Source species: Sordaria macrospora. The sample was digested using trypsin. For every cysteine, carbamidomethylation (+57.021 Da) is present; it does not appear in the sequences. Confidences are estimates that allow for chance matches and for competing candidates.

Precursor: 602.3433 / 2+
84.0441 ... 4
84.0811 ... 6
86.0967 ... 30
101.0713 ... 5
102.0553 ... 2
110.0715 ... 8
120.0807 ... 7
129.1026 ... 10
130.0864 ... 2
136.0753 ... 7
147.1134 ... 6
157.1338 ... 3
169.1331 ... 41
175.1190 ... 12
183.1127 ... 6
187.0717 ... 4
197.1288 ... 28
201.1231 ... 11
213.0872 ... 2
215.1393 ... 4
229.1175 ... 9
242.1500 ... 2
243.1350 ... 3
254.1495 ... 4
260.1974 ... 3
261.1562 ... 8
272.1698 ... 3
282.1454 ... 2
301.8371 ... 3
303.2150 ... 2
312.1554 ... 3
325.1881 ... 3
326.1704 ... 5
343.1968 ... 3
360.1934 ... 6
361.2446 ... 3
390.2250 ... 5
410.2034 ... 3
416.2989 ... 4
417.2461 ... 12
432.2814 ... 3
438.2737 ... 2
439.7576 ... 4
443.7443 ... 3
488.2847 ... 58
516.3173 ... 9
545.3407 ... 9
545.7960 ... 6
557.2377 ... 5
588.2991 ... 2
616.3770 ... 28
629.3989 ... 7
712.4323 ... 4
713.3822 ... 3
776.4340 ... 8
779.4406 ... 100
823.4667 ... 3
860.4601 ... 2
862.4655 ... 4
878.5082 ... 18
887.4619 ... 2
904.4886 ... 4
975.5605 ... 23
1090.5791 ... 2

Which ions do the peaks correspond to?
175.1190,y1 +R
303.2150,y2 +K
416.2989,y3 +L
545.3407,y4 +E
616.3770,y5 +A
779.4406,y6 +Y
390.2250,y6++
878.5082,y7 +V
439.7576,y7++
975.5605,y8 +P
488.2847,y8++
1090.5791,y9 +D
545.7960,y9++
229.1175,b2 +LD
326.1704,b3 +P
588.2991,b5 +VY
201.1231,a2
169.1331,int. PV-CO
197.1288,int. PV
213.0872,int. DP
215.1393,int. EL-CO
243.1350,int. EL
312.1554,int. DPV
360.1934,int. PVY
84.0441,imm E-H2O
84.0811,imm K-NH3
86.0967,imm L/I
102.0553,imm E
136.0753,imm Y

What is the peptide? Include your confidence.
LDPVYAELKR
Estimated confidence: near certain
Close rivals: none